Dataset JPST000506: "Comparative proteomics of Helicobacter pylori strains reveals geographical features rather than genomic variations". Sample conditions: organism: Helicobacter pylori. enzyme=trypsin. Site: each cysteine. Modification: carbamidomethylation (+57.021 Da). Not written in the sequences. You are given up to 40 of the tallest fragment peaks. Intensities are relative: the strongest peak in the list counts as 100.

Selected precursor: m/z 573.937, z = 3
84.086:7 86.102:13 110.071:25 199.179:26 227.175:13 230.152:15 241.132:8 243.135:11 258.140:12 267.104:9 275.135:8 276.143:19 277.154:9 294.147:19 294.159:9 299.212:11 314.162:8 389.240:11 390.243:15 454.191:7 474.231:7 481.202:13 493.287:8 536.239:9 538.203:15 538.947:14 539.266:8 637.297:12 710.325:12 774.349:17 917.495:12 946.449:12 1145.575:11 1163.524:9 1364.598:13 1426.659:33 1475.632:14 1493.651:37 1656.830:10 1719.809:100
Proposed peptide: IIEHMNAHHVEDM(ox)K
How sure: 0.90
Close rivals: n/a
Chemical formula: C72H114N22O23S2 | Intensity explained: 57% | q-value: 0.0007 | Order taken from the database: H4-H8, V10-D12, M13-K14
Annotation:
  110.071 immonium H
  199.179 a(2)
  227.175 b(2)
  230.152 y(2)-CH4SO
  294.147 y(2)
  454.191 int. HMNA
  637.297 y(5)
  774.349 y(6)
  946.449 b(8)
  1163.524 y(10)-CH4SO
  1364.598 y(11)
  1426.659 b(12)
  1475.632 y(12)-H2O
  1493.651 y(12)
  1719.809 parent